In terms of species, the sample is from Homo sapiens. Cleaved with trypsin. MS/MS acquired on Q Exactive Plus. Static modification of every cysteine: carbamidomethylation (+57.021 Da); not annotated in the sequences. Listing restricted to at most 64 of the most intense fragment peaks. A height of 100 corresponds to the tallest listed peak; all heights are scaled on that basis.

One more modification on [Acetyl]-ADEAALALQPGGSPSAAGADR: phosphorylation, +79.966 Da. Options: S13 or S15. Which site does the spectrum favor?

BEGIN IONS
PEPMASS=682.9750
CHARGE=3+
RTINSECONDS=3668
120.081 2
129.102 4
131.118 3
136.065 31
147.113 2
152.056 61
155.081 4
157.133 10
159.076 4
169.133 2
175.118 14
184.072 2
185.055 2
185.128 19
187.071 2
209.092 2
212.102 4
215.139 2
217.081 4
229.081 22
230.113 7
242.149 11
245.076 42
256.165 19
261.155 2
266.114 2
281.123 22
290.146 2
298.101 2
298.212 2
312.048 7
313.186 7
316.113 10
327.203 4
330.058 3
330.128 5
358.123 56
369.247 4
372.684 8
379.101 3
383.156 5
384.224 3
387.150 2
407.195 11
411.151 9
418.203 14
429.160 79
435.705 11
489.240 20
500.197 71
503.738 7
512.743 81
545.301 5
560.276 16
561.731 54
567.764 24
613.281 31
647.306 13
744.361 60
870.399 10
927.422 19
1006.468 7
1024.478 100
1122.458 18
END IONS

[Acetyl]-ADEAALALQPGGS[Phospho]PSAAGADR, with S13 as the site. On the basis of y_8 2+ at 372.684, y_7 at 647.306 and y_8 at 744.361, the site that fits is S13, not S15.

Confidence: 99%
Peak annotations: 155.081 internal-PG; 157.133 internal-AL-CO; 159.076 internal-SA; 175.118 y_1; 185.128 internal-AL; 187.071 internal-AD; 212.102 internal-PGG; 217.081 internal-DE-CO; 229.081 b_2; 230.113 internal-SAA; 242.149 internal-LQ; 245.076 internal-DE; 256.165 internal-AAL; 290.146 y_2; 298.101 internal-DEA-H2O; 298.212 internal-LAL; 313.186 internal-ALQ; 316.113 internal-DEA; 327.203 internal-AALA; 330.128 a_3; 358.123 b_3; 369.247 internal-ALAL; 372.684 y_8 2+; 379.101 internal-PGGS[Phospho]; 387.150 internal-DEAA; 407.195 y_9-H3PO4 2+; 411.151 b_4-H2O; 418.203 y_4; 429.160 b_4; 435.705 y_10-H3PO4 2+; 489.240 y_5; 500.197 b_5; 512.743 y_12-H3PO4 2+; 560.276 y_6; 561.731 y_12 2+; 613.281 b_6; 647.306 y_7; 744.361 y_8; 870.399 y_10-H3PO4; 927.422 y_11-H3PO4; 1024.478 y_12-H3PO4; 1122.458 y_12